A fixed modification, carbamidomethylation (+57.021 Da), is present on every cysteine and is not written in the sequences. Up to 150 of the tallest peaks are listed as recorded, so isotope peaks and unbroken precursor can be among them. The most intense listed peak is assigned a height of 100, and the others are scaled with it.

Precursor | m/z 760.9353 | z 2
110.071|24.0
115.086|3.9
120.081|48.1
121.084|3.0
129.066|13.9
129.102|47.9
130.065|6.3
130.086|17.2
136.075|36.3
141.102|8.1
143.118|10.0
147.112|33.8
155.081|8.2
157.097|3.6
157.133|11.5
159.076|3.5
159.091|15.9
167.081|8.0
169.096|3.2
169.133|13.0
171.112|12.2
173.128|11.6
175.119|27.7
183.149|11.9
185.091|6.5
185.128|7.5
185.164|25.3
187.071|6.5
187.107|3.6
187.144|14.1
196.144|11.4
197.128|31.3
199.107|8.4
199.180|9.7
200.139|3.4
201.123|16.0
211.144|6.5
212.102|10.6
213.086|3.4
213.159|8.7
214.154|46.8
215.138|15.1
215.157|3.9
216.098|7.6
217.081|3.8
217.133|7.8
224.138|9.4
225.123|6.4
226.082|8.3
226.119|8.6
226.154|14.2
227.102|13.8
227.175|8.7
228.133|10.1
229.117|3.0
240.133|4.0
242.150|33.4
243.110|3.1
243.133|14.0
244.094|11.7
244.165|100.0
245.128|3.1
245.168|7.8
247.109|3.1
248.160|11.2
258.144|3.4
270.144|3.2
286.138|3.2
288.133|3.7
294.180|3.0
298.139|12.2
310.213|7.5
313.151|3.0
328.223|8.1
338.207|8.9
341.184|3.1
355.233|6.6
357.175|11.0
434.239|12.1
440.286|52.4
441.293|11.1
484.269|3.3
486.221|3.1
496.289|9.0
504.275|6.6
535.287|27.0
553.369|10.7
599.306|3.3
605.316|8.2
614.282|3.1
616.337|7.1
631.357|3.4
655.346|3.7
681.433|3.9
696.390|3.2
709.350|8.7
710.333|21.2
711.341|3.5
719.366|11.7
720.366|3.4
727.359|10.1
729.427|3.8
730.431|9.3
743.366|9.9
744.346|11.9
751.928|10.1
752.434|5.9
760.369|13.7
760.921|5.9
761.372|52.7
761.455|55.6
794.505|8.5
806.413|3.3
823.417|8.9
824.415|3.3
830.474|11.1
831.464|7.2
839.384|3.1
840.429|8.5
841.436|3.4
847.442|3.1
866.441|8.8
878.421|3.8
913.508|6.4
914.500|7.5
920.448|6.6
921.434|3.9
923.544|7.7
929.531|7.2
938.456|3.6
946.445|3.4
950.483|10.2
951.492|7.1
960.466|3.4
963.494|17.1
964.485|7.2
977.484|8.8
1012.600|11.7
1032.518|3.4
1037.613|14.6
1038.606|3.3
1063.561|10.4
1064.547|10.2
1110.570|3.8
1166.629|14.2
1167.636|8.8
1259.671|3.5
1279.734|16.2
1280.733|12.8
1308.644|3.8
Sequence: QILENELQIPVPK
Match probability: 0.99
Calculated monoisotopic mass: 1519.8610 Da
Error: -3.3 ppm
Cleavages seen: 9 of 12
Neutral mass: 1519.856 Da
Interpreted peaks:
147.11 y1 +K
244.17 y2 +P
440.29 y4 +PV
553.37 y5 +I
681.43 y6 +Q
794.51 y7 +L
923.54 y8 +E
1166.63 y10 +EN
1279.73 y11 +L
242.15 b2 +QI
355.23 b3 +L
727.36 b6 +ENE
129.10 y1-H2O
130.09 y1-NH3
226.15 y2-H2O
631.36 y11-H2O++
224.14 b2-H2O
225.12 b2-NH3
338.21 b3-NH3
709.35 b6-H2O
710.33 b6-NH3
823.42 b7-NH3
950.48 b8-H2O
214.15 a2
751.93 parent-H2O++
294.18 int(PVP)
310.21 int(IPV)
357.18 int(LEN)
486.22 int(LENE)
215.16 a2 iso1
245.17 y2 iso1
441.29 y4 iso1
711.34 b6-NH3 iso1
752.43 parent-H2O++ iso1
824.42 b7-NH3 iso1
951.49 b8-H2O iso1
1167.64 y10 iso1
1280.73 y11 iso1

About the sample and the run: The analysed material came from Mus musculus. Experimental condition: material: whole brain; genotype: wild type (Grb2 fl/fl control). Enzymatic digestion was performed using trypsin. Spectra from Q Exactive Plus, fragmentation method HCD.